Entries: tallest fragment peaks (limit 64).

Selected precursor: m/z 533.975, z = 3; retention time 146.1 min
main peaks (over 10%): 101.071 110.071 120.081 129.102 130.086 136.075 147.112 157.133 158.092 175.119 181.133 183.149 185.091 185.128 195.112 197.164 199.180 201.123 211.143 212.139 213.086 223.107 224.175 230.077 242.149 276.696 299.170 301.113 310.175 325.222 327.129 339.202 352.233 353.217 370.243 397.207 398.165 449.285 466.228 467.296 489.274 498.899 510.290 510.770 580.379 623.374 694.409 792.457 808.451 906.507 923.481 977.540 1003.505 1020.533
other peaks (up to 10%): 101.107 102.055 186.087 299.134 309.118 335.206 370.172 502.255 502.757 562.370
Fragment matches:
mz,ion
147.112,y_1
310.175,y_2
397.207,y_3
510.290,y_4
623.374,y_5
694.409,y_6
808.451,y_7
923.481,y_8
1020.533,y_9
510.770,y_9²⁺
370.243,b_3
467.296,b_4
580.379,b_5
792.457,b_7
906.507,b_8
977.540,b_9
489.274,b_9²⁺
129.102,y_1-H2O
130.086,y_1-NH3
1003.505,y_9-NH3
502.255,y_9-NH3²⁺
224.175,b_2-H2O
352.233,b_3-H2O
353.217,b_3-NH3
449.285,b_4-H2O
562.370,b_5-H2O
101.107,a_1
157.133,int. AI-CO
158.092,int. NA-CO
183.149,int. PL-CO
185.091,int. PD-CO
185.128,int. AI
186.087,int. NA
201.123,int. IS
211.143,int. PL
213.086,int. PD
230.077,int. DN
242.149,int. IQ
299.170,int. NAI
301.113,int. DNA
327.129,int. PDN
339.202,int. IQP
398.165,int. PDNA
101.071,Imm-Q
136.075,Imm-Y
502.757,y_9-NH3²⁺ isotope
Peptide: KIQPLPDNAIISYK 99%
Chemical formula: C74H122N18O21; Bonds covered: 11 of 13; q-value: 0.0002; Residues whose order the peaks leave open: K1-Q3

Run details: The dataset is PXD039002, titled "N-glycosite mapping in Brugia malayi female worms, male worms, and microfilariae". The material is from Brugia malayi. Recorded for this sample: material: whole worms; time: adult male; treatment: PNGase F deglycosylation in 18O water; extract: total tryptic peptides (no enrichment). The digest was prepared with trypsin. Recorded on Q Exactive.